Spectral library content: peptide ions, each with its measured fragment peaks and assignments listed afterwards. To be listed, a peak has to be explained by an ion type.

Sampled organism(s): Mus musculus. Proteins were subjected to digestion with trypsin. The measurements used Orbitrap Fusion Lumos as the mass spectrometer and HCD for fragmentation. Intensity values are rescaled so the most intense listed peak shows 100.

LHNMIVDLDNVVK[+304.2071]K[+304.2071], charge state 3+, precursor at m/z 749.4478
mass=110.071 h=21 assignment=immonium H
mass=218.096 h=6 assignment=int(NM-CO)
mass=223.156 h=21 assignment=a(2)
mass=246.091 h=15 assignment=int(NM)
mass=251.151 h=100 assignment=b(2)
mass=252.110 h=11 assignment=int(HN)
mass=305.215 h=12 assignment=whole tag
mass=347.183 h=5 assignment=b(3)-H2O
mass=359.175 h=15 assignment=int(NMI)
mass=365.194 h=45 assignment=b(3)
mass=383.150 h=6 assignment=int(HNM)
mass=442.315 h=7 assignment=y(2) 2+
mass=451.321 h=48 assignment=y(1)
mass=468.240 h=8 assignment=a(4)
mass=491.850 h=12 assignment=y(3) 2+
mass=496.234 h=25 assignment=b(4)
mass=541.384 h=5 assignment=y(4) 2+
mass=581.324 h=5 assignment=a(5)
mass=598.406 h=21 assignment=y(5) 2+
mass=609.319 h=11 assignment=b(5)
mass=655.919 h=12 assignment=y(6) 2+
mass=711.751 h=5 assignment=y(13) 3+
mass=712.086 h=7 assignment=y(13) 3+ isotope
mass=712.464 h=17 assignment=y(7) 2+
mass=769.975 h=15 assignment=y(8) 2+
mass=819.510 h=26 assignment=y(9) 2+
mass=876.052 h=11 assignment=y(10) 2+
mass=876.554 h=17 assignment=y(10) 2+ isotope
mass=883.624 h=15 assignment=y(2)
mass=941.573 h=6 assignment=y(11) 2+
mass=942.074 h=13 assignment=y(11) 2+ isotope
mass=982.691 h=13 assignment=y(3)
mass=998.593 h=8 assignment=y(12) 2+
mass=999.095 h=15 assignment=y(12) 2+ isotope
mass=1310.835 h=4 assignment=y(6)
Match confidence: 0.99

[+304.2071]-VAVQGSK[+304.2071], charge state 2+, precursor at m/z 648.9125
mass=305.214 h=39 assignment=whole tag
mass=376.288 h=39 assignment=a(1)
mass=404.283 h=100 assignment=b(1)
mass=447.325 h=4 assignment=a(2)
mass=451.320 h=36 assignment=y(1)
mass=475.320 h=82 assignment=b(2)
mass=538.353 h=20 assignment=y(2)
mass=546.394 h=10 assignment=a(3)
mass=574.389 h=66 assignment=b(3)
mass=595.374 h=65 assignment=y(3)
mass=639.905 h=5 assignment=precursor-H2O 2+
mass=674.452 h=8 assignment=a(4)
mass=702.448 h=48 assignment=b(4)
mass=705.422 h=7 assignment=y(4)-H2O
mass=706.406 h=24 assignment=y(4)-NH3
mass=723.433 h=57 assignment=y(4)
mass=759.472 h=13 assignment=b(5)
mass=818.511 h=6 assignment=a(6)
mass=822.502 h=38 assignment=y(5)
mass=828.491 h=4 assignment=b(6)-H2O
mass=846.501 h=15 assignment=b(6)
mass=876.511 h=5 assignment=y(6)-NH3
mass=893.539 h=73 assignment=y(6)
Match confidence: 0.99

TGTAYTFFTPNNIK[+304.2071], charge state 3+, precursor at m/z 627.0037
mass=120.081 h=15 assignment=immonium F
mass=136.076 h=7 assignment=immonium Y
mass=159.077 h=6 assignment=b(2)
mass=184.108 h=3 assignment=int(PN-CO)
mass=199.108 h=2 assignment=int(TP)
mass=212.103 h=14 assignment=int(PN)
mass=221.129 h=5 assignment=int(TF-CO)
mass=242.114 h=9 assignment=b(3)-H2O
mass=249.124 h=7 assignment=int(TF)
mass=260.124 h=6 assignment=b(3)
mass=265.119 h=2 assignment=int(YT)
mass=305.215 h=7 assignment=whole tag
mass=313.151 h=9 assignment=b(4)-H2O
mass=318.145 h=3 assignment=int(TAY-H2O)
mass=326.147 h=12 assignment=int(PNN)
mass=336.155 h=3 assignment=int(TAY)
mass=396.190 h=4 assignment=int(TFF)
mass=427.195 h=3 assignment=int(TPNN)
mass=436.762 h=6 assignment=y(5)-NH3 2+
mass=439.230 h=4 assignment=int(PNNI)
mass=445.275 h=9 assignment=y(5) 2+
mass=451.321 h=100 assignment=y(1)
mass=476.214 h=5 assignment=b(5)-H2O
mass=494.225 h=2 assignment=b(5)
mass=559.253 h=3 assignment=int(YTFF)
mass=564.405 h=16 assignment=y(2)
mass=577.263 h=3 assignment=b(6)-H2O
mass=661.424 h=3 assignment=y(3)-NH3
mass=678.448 h=12 assignment=y(3)
mass=724.332 h=5 assignment=b(7)-H2O
mass=775.464 h=5 assignment=y(4)-NH3
mass=792.490 h=6 assignment=y(4)
mass=871.399 h=4 assignment=b(8)-H2O
mass=872.517 h=9 assignment=y(5)-NH3
mass=889.544 h=10 assignment=y(5)
mass=972.455 h=3 assignment=b(9)-H2O
Match confidence: 0.99